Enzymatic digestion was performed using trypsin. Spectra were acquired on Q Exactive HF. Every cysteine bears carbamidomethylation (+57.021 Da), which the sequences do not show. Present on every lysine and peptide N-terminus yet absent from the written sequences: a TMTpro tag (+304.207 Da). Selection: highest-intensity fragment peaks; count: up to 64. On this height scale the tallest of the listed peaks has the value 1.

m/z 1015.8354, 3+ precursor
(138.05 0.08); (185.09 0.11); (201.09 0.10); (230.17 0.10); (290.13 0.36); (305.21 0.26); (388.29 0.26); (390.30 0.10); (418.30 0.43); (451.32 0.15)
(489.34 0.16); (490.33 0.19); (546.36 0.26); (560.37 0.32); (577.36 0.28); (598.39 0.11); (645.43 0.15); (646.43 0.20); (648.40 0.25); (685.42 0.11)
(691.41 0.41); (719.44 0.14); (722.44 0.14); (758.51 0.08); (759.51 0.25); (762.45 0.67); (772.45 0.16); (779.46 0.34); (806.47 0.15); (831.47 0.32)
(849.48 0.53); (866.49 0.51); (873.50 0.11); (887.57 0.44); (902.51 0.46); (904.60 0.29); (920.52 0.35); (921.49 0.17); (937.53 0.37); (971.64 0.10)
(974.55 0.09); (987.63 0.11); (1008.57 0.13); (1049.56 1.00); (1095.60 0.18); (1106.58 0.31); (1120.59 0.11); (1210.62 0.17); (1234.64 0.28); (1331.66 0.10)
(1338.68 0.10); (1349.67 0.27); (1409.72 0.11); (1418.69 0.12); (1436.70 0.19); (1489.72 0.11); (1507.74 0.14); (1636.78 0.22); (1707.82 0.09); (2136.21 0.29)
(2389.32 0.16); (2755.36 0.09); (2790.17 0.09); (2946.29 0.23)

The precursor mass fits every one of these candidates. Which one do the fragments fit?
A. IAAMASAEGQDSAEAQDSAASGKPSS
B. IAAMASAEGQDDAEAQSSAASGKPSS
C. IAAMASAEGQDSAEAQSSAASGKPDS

A. Matched b and y ions per candidate: 25 for A, 18 for B and 18 for C.

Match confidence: 99%
Annotation: 290.13 [y3], 722.44 [y4], 779.46 [y5], 866.49 [y6], 937.53 [y7], 1008.57 [y8], 1095.60 [y9], 1210.62 [y10], 1338.68 [y11], 1409.72 [y12], 418.30 [b1], 489.34 [b2], 560.37 [b3], 691.41 [b4], 762.45 [b5], 849.48 [b6], 920.52 [b7], 1049.56 [b8], 1106.58 [b9], 1234.64 [b10], 1349.67 [b11], 1436.70 [b12], 1507.74 [b13], 1636.78 [b14], 1707.82 [b15], 831.47 [b6-H2O], 902.51 [b7-H2O], 1331.66 [b11-H2O], 1418.69 [b12-H2O], 1489.72 [b13-H2O], 390.30 [a1], 185.09 [internal-PS], 201.09 [internal-AE], 490.33 [internal-GK], 577.36 [internal-SGK], 648.40 [internal-ASGK], 305.21 [tag ion]